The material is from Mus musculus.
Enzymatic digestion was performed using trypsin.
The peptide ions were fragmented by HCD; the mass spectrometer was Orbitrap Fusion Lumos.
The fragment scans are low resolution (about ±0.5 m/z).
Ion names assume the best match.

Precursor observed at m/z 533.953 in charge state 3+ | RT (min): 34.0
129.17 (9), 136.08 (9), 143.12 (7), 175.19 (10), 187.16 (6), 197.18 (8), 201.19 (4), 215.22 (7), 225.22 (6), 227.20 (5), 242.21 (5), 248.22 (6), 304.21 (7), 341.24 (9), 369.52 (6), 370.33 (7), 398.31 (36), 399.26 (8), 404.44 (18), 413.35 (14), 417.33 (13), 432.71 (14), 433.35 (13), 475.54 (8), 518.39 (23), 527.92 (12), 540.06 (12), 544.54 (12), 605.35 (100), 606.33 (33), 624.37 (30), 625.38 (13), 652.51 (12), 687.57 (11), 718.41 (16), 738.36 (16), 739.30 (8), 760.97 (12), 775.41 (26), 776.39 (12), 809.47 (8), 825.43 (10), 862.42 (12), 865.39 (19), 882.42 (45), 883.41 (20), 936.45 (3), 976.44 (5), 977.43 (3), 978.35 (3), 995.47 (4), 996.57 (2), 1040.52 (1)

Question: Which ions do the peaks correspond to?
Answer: 175.19 [y1 +R], 304.21 [y2 +E], 417.33 [y3 +L], 518.39 [y4 +T], 605.35 [y5 +S], 718.41 [y6 +I], 775.41 [y7 +G], 862.42 [y8 +S], 976.44 [y9 +N], 136.08 [b2(2+) +RL], 398.31 [b4 +GA], 248.22 [b5(2+) +P], 624.37 [b6 +E], 738.36 [b7 +N], 825.43 [b8 +S], 413.35 [b8(2+)], 882.42 [b9 +G], 995.47 [b10 +I], 404.44 [b8-H2O(2+)], 865.39 [b9-NH3], 432.71 [b9-H2O(2+)], 129.17 [a1], 242.21 [a2], 527.92 [prec-H2O(3+)], 606.33 [y5 iso1], 625.38 [b6 iso1], 739.30 [b7 iso1], 776.39 [y7 iso1], 883.41 [b9 iso1], 977.43 [y9 iso1], 996.57 [b10 iso1]

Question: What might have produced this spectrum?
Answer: RLGAPENSGISTLER
P(correct): 99%
Other candidates: none

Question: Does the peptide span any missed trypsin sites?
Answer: Yes, 1: after R1.

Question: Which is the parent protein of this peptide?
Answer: FERM, ARHGEF and pleckstrin domain-containing protein 1 (Farp1, F8VPU2), residues 13 to 27.